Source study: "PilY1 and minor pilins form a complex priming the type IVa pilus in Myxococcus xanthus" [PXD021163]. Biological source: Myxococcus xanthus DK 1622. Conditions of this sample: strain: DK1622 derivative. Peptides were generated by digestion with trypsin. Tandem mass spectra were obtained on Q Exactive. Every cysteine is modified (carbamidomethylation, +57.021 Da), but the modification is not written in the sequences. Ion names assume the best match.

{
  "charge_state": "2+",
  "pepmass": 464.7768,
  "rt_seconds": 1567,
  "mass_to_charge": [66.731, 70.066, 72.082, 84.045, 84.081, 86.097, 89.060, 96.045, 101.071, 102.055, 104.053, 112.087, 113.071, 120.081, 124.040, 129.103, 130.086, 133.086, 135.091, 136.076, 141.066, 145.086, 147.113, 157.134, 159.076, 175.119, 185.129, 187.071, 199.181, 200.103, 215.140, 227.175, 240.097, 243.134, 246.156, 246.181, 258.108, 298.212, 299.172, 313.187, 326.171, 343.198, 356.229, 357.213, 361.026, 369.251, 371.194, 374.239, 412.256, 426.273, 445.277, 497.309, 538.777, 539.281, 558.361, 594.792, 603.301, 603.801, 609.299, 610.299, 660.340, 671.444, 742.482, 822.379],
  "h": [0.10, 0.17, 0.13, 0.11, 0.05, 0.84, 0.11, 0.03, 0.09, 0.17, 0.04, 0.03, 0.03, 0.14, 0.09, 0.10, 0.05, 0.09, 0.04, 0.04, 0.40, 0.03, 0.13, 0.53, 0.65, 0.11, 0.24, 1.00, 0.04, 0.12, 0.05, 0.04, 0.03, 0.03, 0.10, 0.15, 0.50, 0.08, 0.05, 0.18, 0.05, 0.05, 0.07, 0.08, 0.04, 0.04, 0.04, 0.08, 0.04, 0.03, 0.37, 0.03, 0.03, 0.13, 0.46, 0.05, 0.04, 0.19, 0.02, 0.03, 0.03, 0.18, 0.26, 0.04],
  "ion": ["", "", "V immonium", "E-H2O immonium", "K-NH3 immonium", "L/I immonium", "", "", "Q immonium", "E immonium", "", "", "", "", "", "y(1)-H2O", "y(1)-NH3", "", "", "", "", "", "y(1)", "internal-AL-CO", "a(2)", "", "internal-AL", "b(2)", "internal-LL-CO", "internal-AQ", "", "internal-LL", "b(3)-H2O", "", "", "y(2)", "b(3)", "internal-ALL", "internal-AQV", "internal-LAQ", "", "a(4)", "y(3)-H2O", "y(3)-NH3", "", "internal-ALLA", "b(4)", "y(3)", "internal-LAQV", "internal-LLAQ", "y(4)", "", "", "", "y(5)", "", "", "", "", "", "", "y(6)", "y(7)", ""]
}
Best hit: GEALLAQVK (99%)
Error: +0.1 ppm; Explained intensity: 75%; Organism: Myxococcus xanthus; Measured neutral mass: 927.539 Da; Residues whose order the peaks leave open: G1-E2